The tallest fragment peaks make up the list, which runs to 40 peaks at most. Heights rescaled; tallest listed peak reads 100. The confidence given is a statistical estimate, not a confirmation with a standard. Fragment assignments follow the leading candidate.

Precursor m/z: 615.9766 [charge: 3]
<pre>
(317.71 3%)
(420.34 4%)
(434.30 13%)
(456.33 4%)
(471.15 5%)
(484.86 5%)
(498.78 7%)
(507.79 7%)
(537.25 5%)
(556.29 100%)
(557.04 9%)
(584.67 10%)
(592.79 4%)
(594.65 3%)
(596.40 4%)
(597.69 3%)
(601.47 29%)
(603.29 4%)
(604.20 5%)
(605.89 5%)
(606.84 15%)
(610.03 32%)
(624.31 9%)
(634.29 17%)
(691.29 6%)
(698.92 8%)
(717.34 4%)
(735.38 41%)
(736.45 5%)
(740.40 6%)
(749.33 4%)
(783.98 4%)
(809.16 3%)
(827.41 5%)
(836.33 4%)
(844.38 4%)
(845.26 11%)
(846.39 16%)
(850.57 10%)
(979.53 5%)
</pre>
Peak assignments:
317.71 → y6^2
434.30 → b6^2
456.33 → b2-17
498.78 → b7^2
537.25 → y5
556.29 → b8^2
603.29 → y11^2
606.84 → b9^2
610.03 → precursor-18^3
624.31 → b4-17
634.29 → y6
698.92 → b11^2
717.34 → y7-18
735.38 → y7
736.45 → y7 isotope
740.40 → b12-18^2
749.33 → b12^2
836.33 → b14^2
850.57 → b6-17 or y8
Best hit: [TMT6plex]-SRPAPEEDTPSTSSR 99%
Chemical formula: C72[13C]4H125N22[15N]O30
Calculated monoisotopic mass: 1844.9067 Da
Error: +0.7 ppm
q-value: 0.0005
Protein match: RRM domain-containing protein (PAPYR_5114, A0ABQ8UIK3)
Species: Paratrimastix pyriformis
Neutral mass: 1844.908 Da
Stretches of unproven order: S1-A4, P5-E6

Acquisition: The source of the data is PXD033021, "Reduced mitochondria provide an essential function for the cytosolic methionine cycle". The sample was sourced from Paratrimastix pyriformis. Sample conditions: material: cells; tmt channels: differential centrifugation subcellular fractions (LOPIT). Proteins were cut into peptides with trypsin. The mass spectrometer used was Orbitrap Fusion, with CID as the fragmentation method. Low-resolution MS/MS; allow 0.5 m/z on fragment masses.